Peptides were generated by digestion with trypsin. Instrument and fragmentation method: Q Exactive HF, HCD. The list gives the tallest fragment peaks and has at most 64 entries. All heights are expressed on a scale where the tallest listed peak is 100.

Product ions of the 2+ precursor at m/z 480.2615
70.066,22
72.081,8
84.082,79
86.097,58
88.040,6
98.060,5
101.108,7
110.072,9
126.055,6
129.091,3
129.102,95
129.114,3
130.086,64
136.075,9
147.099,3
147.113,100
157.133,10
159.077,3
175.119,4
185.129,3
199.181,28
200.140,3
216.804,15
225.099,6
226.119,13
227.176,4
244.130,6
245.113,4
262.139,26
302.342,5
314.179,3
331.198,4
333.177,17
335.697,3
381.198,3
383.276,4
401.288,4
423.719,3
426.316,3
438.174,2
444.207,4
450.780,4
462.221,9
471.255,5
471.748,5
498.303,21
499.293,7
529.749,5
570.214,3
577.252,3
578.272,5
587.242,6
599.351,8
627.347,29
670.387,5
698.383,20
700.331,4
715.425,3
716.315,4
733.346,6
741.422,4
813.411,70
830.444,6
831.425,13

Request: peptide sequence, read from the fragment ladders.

Taking the precursor at m/z 480.2615 with its charge of 2+, we get a neutral mass of 958.508 Da.

y series, read from the C-terminus, beginning at water plus a proton (19.018):
y1 147.113: +128.095 = K
y2 262.139: +115.026 = D
y3 333.177: +71.038 = A
y4 462.221: +129.044 = E
y5 577.252: +115.031 = D
y6 733.346: +156.094 = R
Beyond the last y ion, up to the whole peptide (MH+): 226.17 = a gap consistent with L/I + L/I

b ions read from the N-terminal end; the starting point is a proton (1.007):
b2 227.176: +226.169 = a gap consistent with L/I + L/I
b3 383.276: +156.100 = R
b4 498.303: +115.027 = D
b5 627.347: +129.044 = E
b6 698.383: +71.036 = A
b7 813.411: +115.028 = D
From: last b ion; to: whole peptide (MH+ - H2O); difference: 128.09 = K

Sequence with mass gaps: [226.169]RDEADK.

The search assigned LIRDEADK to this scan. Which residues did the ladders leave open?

226.169: LI, 226.168 by calculation
Whole peptide: calculated 958.508 Da, measured 958.508.

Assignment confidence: almost certain
Peak labels: imm(K-NH3) (84.082); imm(L/I) (86.097); imm(D) (88.040); imm(K) (101.108); y1-H2O+ (129.102); imm(R) (129.114); y1-NH3+ (130.086); y1+ (147.113); a2+ (199.181); b2+ (227.176); y2-H2O+ (244.130); y2-NH3+ (245.113); y2+ (262.139); b5++ (314.179); y3+ (333.177); b3+ (383.276); y7++ (423.719); y4-H2O+ (444.207); y4+ (462.221); precursor-H2O++ (471.255); precursor-NH3++ (471.748); b4+ (498.303); y5+ (577.252); a5+ (599.351); b5+ (627.347); a6+ (670.387); b6+ (698.383); y6-NH3+ (716.315); y6+ (733.346); b7+ (813.411)